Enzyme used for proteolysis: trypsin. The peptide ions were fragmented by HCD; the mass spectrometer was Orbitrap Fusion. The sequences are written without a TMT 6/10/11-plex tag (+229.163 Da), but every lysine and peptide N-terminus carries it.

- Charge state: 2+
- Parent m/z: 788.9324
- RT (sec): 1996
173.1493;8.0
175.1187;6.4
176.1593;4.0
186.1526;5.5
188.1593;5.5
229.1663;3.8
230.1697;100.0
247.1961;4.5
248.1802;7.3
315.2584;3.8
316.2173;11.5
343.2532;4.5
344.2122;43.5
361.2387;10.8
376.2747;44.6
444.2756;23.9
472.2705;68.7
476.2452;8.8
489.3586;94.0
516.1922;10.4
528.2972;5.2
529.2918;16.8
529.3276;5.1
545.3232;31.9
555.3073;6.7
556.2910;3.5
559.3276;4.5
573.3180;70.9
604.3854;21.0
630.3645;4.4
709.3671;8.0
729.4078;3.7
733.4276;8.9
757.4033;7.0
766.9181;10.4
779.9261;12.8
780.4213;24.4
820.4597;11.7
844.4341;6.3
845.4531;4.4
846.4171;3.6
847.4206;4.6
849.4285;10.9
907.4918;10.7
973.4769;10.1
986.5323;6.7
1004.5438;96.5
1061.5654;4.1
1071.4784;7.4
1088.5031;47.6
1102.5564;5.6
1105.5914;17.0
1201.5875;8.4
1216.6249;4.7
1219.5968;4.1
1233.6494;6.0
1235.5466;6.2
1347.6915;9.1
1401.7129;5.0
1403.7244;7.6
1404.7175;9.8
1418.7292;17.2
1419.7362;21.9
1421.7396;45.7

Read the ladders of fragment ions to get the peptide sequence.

Given a precursor m/z of 788.9324 and a charge of 2+, the neutral mass equals 1575.850 Da.

y series, reading in from the C-terminus, initial value water plus a proton (19.018):
y1 376.2747: +357.2569 = K(+229.16)
y2 489.3586: +113.0839 = L/I
y3 604.3854: +115.0268 = D
y4 733.4276: +129.0422 = E
y5 820.4597: +87.0321 = S
y6 907.4918: +87.0321 = S
y7 1004.5438: +97.0520 = P
y8 1105.5914: +101.0476 = T
y9 1233.6494: +128.0580 = Q
Remaining mass between the last y ion and MH+: 343.21 = N with the terminal +229.16

b ions read from the N-terminal end; the starting point is a proton (1.007):
b1 344.2122: +343.2049 = N with the terminal +229.16
b2 472.2705: +128.0583 = Q
b3 573.3180: +101.0475 = T
b5 757.4033: +184.0853 = a mass that would fit P + S
b6 844.4341: +87.0308 = S
b7 973.4769: +129.0428 = E
b8 1088.5031: +115.0262 = D
b9 1201.5875: +113.0844 = L/I
Interval from the last b ion to the full peptide (MH+ less H2O): 357.26 = K(+229.16)

The matched peptide is NQTPSSEDLK, calculated mass 1575.851 Da. Caveat: nothing in these steps tells L from I.

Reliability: 0.99
Peak identities: whole tag = 230.1697 | a1 = 316.2173 | b1 = 344.2122 | y1 = 376.2747 | a2 = 444.2756 | b2 = 472.2705 | y2 = 489.3586 | internal PSSED = 516.1922 | a3 = 545.3232 | b3-H2O = 555.3073 | b3-NH3 = 556.2910 | b3 = 573.3180 | y3 = 604.3854 | a5 = 729.4078 | y4 = 733.4276 | b5 = 757.4033 | precursor-H2O²⁺ = 779.9261 | precursor-NH3²⁺ = 780.4213 | y5 = 820.4597 | b6 = 844.4341 | y6 = 907.4918 | b7 = 973.4769 | y7-H2O = 986.5323 | y7 = 1004.5438 | b8-NH3 = 1071.4784 | b8 = 1088.5031 | y8 = 1105.5914 | b9 = 1201.5875 | y9-NH3 = 1216.6249 | y9 = 1233.6494